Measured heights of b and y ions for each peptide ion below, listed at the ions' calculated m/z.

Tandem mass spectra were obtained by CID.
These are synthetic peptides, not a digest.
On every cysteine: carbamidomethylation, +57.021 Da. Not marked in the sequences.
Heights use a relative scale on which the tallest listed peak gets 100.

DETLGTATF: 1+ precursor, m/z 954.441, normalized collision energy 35
#1 267.134   1 y2
#2 338.171   2 y3
#3 346.124   2 b3
#4 439.219   2 y4
#5 459.209   5 b4
#6 496.240   13 y5
#7 516.230   4 b5
#8 609.324   18 y6
#9 617.278   13 b6
#10 688.315   65 b7
#11 710.372   20 y7
#12 789.362   100 b8
#13 839.415   4 y8

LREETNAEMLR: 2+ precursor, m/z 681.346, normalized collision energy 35
#1 270.192   19 b2
#2 288.203   14 y2
#3 310.165   4 y5++
#4 315.166   3 b5++
#5 367.187   1 y6++
#6 372.188   1 b6++
#7 399.235   16 b3
#8 419.243   70 y3
#9 472.228   8 b8++
#10 482.232   10 y8++
#11 528.278   57 b4
#12 546.753   9 y9++
#13 548.286   16 y4
#14 594.290   8 b10++
#15 619.323   89 y5
#16 624.804   11 y10++
#17 629.325   16 b5
#18 733.366   30 y6
#19 743.368   10 b6
#20 814.405   20 b7
#21 834.414   83 y7
#22 943.448   100 b8
#23 963.456   27 y8
#24 1074.488   65 b9
#25 1092.499   91 y9
#26 1187.573   66 b10
#27 1248.600   1 y10

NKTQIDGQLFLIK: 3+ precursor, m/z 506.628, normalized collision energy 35
#1 147.113   18 y1
#2 187.144   2 y3++
#3 236.629   3 b4++
#4 243.145   33 b2
#5 260.197   34 y2
#6 293.171   21 b5++
#7 317.220   11 y5++
#8 344.193   9 b3
#9 350.685   63 b6++
#10 373.281   42 y3
#11 379.196   17 b7++
#12 381.250   14 y6++
#13 409.760   30 y7++
#14 443.225   47 b8++
#15 467.274   49 y8++
#16 472.251   52 b4
#17 499.767   49 b9++
#18 520.349   96 y4
#19 523.816   14 y9++
#20 573.301   21 b10++
#21 585.336   29 b5
#22 587.845   7 y10++
#23 629.843   88 b11++
#24 633.433   91 y5
#25 638.369   58 y11++
#26 686.385   100 b12++
#27 700.362   21 b6
#28 702.417   9 y12++
#29 757.384   10 b7
#30 761.492   14 y6
#31 818.513   45 y7
#32 885.442   8 b8
#33 933.540   35 y8
#34 998.527   2 b9
#35 1046.625   1 y9
#36 1145.595   1 b10
#37 1258.679   1 b11

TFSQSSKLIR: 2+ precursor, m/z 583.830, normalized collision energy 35
#1 175.119   8 y1
#2 249.123   12 b2
#3 288.203   10 y2
#4 336.155   3 b3
#5 352.227   3 y6++
#6 401.287   11 y3
#7 416.256   4 y7++
#8 440.232   4 b8++
#9 459.772   100 y8++
#10 464.214   5 b4
#11 529.382   12 y4
#12 533.306   23 y9++
#13 551.246   53 b5
#14 616.414   16 y5
#15 638.278   1 b6
#16 703.446   37 y6
#17 766.373   3 b7
#18 831.505   16 y7
#19 879.457   9 b8
#20 918.537   45 y8
#21 992.541   12 b9
#22 1065.605   1 y9

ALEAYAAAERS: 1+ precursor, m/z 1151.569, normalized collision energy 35
#1 385.208   2 b4
#2 391.194   1 y3
#3 462.231   2 y4
#4 533.268   4 y5
#5 548.271   2 b5
#6 604.305   4 y6
#7 619.309   6 b6
#8 690.346   8 b7
#9 761.383   7 b8
#10 767.368   5 y7
#11 838.405   100 y8
#12 890.425   5 b9
#13 967.448   5 y9
#14 1046.526   51 b10
#15 1080.532   2 y10

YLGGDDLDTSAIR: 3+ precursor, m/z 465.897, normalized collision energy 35
#1 175.119   3 y1
#2 180.124   1 y3++
#3 223.640   1 y4++
#4 274.164   2 y5++
#5 277.155   100 b2
#6 288.203   4 y2
#7 334.176   4 b3
#8 359.240   6 y3
#9 388.219   1 y7++
#10 391.198   1 b4
#11 445.733   3 y8++
#12 446.272   3 y4
#13 503.246   3 y9++
#14 506.225   2 b5
#15 531.757   1 y10++
#16 547.320   3 y5
#17 560.267   8 y11++
#18 621.251   24 b6
#19 662.347   2 y6
#20 734.336   5 b7
#21 775.431   1 y7
#22 849.362   1 b8
#23 950.410   1 b9
#24 1108.479   1 b11

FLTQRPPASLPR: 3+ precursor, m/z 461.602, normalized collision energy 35
#1 175.119   1 y1
#2 193.132   1 y3++
#3 236.648   1 y4++
#4 261.160   10 b2
#5 272.166   1 y5++
#6 272.172   1 y2
#7 320.692   1 y6++
#8 323.687   1 b5++
#9 362.207   1 b3
#10 369.219   18 y7++
#11 372.214   1 b6++
#12 385.256   1 y3
#13 420.740   1 b7++
#14 447.269   6 y8++
#15 472.288   2 y4
#16 490.266   1 b4
#17 499.775   1 b9++
#18 511.299   7 y9++
#19 543.325   1 y5
#20 556.317   1 b10++
#21 561.823   100 y10++
#22 604.843   1 b11++
#23 618.365   4 y11++
#24 640.378   4 y6
#25 646.367   1 b5
#26 737.430   1 y7
#27 743.420   1 b6
#28 911.510   1 b8

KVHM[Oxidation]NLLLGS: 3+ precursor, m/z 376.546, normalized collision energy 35
#1 163.071   6 y2
#2 183.118   1 b3++
#3 228.171   1 b2
#4 256.636   1 b4++
#5 276.155   2 y3
#6 313.658   1 b5++
#7 365.230   91 b3
#8 370.200   3 b6++
#9 389.239   1 y4
#10 426.742   19 b7++
#11 483.284   86 b8++
#12 500.268   1 y9++
#13 511.794   100 b9++
#14 512.265   43 b4
#15 626.308   1 b5
#16 739.392   1 b6
#17 852.476   1 b7

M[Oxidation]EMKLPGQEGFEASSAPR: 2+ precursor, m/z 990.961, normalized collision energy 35
#1 343.209   1 y3
#2 408.126   5 b3
#3 430.241   1 y4
#4 461.225   1 y9++
#5 517.273   2 y5
#6 536.221   4 b4
#7 559.254   1 b10++
#8 588.310   4 y6
#9 618.286   1 y12++
#10 649.305   15 b5
#11 666.813   3 y13++
#12 697.310   1 b12++
#13 717.353   2 y7
#14 723.355   2 y14++
#15 746.358   1 b6
#16 776.345   1 b14++
#17 787.402   3 y15++
#18 803.379   1 b7
#19 852.922   7 y16++
#20 855.379   1 b16++
#21 864.421   1 y8
#22 903.906   2 b17++
#23 921.442   9 y9
#24 931.438   2 b8
#25 1050.485   4 y10
#26 1060.480   1 b9
#27 1178.544   2 y11
#28 1235.565   4 y12
#29 1264.570   1 b11
#30 1332.618   100 y13
#31 1393.613   2 b12
#32 1445.702   14 y14
#33 1464.650   1 b13
#34 1551.682   1 b14
#35 1573.797   2 y15
#36 1704.837   1 y16
#37 1709.751   2 b16
#38 1806.804   1 b17
#39 1833.880   1 y17

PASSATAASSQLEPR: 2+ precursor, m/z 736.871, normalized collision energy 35
#1 256.129   10 b3
#2 272.172   78 y2
#3 343.161   3 b4
#4 401.214   36 y3
#5 414.198   13 b5
#6 444.233   1 y8++
#7 514.298   21 y4
#8 515.246   11 b6
#9 530.275   1 y10++
#10 565.794   1 y11++
#11 586.283   23 b7
#12 609.310   1 y12++
#13 642.357   17 y5
#14 652.826   1 y13++
#15 657.320   26 b8
#16 729.389   48 y6
#17 744.352   3 b9
#18 816.421   85 y7
#19 831.384   5 b10
#20 887.458   100 y8
#21 958.495   55 y9
#22 959.443   30 b11
#23 1059.543   71 y10
#24 1072.527   35 b12
#25 1130.580   12 y11
#26 1201.570   75 b13
#27 1217.612   9 y12
#28 1298.622   2 b14
#29 1304.644   13 y13
#30 1375.681   3 y14

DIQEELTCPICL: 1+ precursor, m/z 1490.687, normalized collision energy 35
#1 486.219   2 b4
#2 502.269   16 y4
#3 615.262   6 b5
#4 662.300   40 y5
#5 728.346   16 b6
#6 763.348   18 y6
#7 829.394   19 b7
#8 876.432   16 y7
#9 989.424   100 b8
#10 1005.474   8 y8
#11 1086.477   5 b9
#12 1134.517   5 y9
#13 1199.561   72 b10
#14 1262.576   8 y10
#15 1359.592   48 b11
#16 1375.660   1 y11

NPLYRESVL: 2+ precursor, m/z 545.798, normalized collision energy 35
#1 212.103   6 b2
#2 231.170   5 y2
#3 302.177   1 y5++
#4 318.202   1 y3
#5 322.679   1 b5++
#6 325.187   14 b3
#7 387.201   2 b6++
#8 430.717   9 b7++
#9 440.250   16 y7++
#10 447.245   1 y4
#11 480.251   100 b8++
#12 488.250   5 b4
#13 488.777   37 y8++
#14 603.346   12 y5
#15 644.352   3 b5
#16 766.409   37 y6
#17 773.394   3 b6
#18 860.426   12 b7
#19 879.493   9 y7
#20 959.495   15 b8
#21 976.546   1 y8

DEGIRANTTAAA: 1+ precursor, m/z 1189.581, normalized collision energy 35
#1 415.182   1 b4
#2 434.225   1 y5
#3 548.267   1 y6
#4 571.283   2 b5
#5 619.305   1 y7
#6 642.321   1 b6
#7 756.363   1 b7
#8 775.406   2 y8
#9 857.411   1 b8
#10 888.490   2 y9
#11 945.511   35 y10
#12 958.459   1 b9
#13 1029.496   2 b10
#14 1074.554   100 y11
#15 1100.533   7 b11

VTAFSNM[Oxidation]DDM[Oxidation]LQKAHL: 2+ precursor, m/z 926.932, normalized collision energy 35
#1 269.161   8 y2
#2 272.160   1 b3
#3 340.198   8 y3
#4 419.229   3 b4
#5 468.293   16 y4
#6 486.253   1 y8++
#7 506.261   1 b5
#8 596.352   8 y5
#9 617.284   1 y10++
#10 620.304   5 b6
#11 674.305   6 y11++
#12 709.436   13 y6
#13 717.821   23 y12++
#14 757.337   3 b13++
#15 767.339   3 b7
#16 791.355   38 y13++
#17 792.855   15 b14++
#18 826.874   38 y14++
#19 856.471   33 y7
#20 861.385   100 b15++
#21 877.398   18 y15++
#22 882.366   23 b8
#23 971.498   29 y8
#24 997.393   19 b9
#25 1086.525   14 y9
#26 1144.429   3 b10
#27 1233.560   9 y10
#28 1257.513   6 b11
#29 1347.603   10 y11
#30 1385.571   11 b12
#31 1434.635   16 y12
#32 1513.666   7 b13
#33 1581.704   1 y13
#34 1584.703   27 b14
#35 1652.741   1 y14